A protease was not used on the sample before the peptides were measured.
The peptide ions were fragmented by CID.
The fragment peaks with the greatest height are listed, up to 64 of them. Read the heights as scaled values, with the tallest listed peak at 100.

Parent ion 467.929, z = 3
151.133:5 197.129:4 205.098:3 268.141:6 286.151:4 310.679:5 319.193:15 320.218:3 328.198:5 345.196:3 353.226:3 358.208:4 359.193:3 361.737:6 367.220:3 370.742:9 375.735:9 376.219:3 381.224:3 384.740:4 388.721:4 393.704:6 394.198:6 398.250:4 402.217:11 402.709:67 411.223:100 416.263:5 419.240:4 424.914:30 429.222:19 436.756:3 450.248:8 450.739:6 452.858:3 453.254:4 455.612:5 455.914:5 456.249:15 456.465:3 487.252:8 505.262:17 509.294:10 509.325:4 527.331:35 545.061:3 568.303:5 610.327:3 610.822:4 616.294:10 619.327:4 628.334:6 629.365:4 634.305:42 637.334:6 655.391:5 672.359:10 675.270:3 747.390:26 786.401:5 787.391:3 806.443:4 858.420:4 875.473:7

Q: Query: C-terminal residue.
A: K, lysine.

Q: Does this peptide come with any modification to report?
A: Modifications to report: none.

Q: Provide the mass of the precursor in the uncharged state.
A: 1400.765 Da. Working: subtract the proton mass 1.00728 from the m/z, then multiply by 3.

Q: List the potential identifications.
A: ERLKQIEEQTK
Est. probability: 0.99

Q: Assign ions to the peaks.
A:
376.219	y3 +QTK
505.262	y4 +E
634.305	y5 +E
747.390	y6 +I
424.914	y10^3+
286.151	b2 +ER
527.331	b4 +LK
655.391	b5 +Q
328.198	b5^2+
384.740	b6^2+ +I
628.334	b10^2+
358.208	y3-H2O
359.193	y3-NH3
487.252	y4-H2O
616.294	y5-H2O
858.420	y7-NH3
429.222	y7-H2O^2+
268.141	b2-H2O
381.224	b3-H2O
509.325	b4-H2O
319.193	b5-H2O^2+
375.735	b6-H2O^2+
619.327	b10-H2O^2+